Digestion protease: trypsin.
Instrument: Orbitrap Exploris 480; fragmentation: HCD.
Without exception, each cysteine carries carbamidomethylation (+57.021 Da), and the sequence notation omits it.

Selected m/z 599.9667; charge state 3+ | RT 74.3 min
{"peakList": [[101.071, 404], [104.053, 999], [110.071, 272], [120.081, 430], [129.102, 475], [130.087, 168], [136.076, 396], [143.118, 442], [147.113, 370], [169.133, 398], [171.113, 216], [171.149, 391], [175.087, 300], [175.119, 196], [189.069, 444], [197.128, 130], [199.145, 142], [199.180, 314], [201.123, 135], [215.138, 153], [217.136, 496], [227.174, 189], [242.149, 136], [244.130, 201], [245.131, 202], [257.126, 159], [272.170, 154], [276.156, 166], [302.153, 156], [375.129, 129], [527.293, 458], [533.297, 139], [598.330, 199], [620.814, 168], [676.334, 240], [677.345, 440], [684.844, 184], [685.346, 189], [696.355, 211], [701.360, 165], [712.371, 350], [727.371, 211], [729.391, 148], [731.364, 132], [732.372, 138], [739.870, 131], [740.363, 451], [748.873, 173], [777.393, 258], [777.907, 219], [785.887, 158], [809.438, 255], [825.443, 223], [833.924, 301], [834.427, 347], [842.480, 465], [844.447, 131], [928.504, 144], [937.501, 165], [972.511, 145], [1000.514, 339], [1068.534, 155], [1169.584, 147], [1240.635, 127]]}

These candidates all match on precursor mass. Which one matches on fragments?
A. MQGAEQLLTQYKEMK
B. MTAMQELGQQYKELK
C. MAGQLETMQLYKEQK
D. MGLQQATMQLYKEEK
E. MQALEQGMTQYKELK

Candidate D, MGLQQATMQLYKEEK.

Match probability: 99%
Fragment matches: 147.113 is y1+ | 276.156 is y2+ | 533.297 is y4+ | 696.355 is y5+ | 809.438 is y6+ | 937.501 is y7+ | 1068.534 is y8+ | 1169.584 is y9+ | 620.814 is y10++ | 684.844 is y11++ | 748.873 is y12++ | 833.924 is y14++ | 189.069 is b2+ | 302.153 is b3+ | 129.102 is y1-H2O+ | 130.087 is y1-NH3+ | 676.334 is y11-NH3++ | 739.870 is y12-H2O++ | 740.363 is y12-NH3++ | 101.071 is imm. Q | 104.053 is imm. M | 136.076 is imm. Y | 685.346 is y11++ 13C | 834.427 is y14++ 13C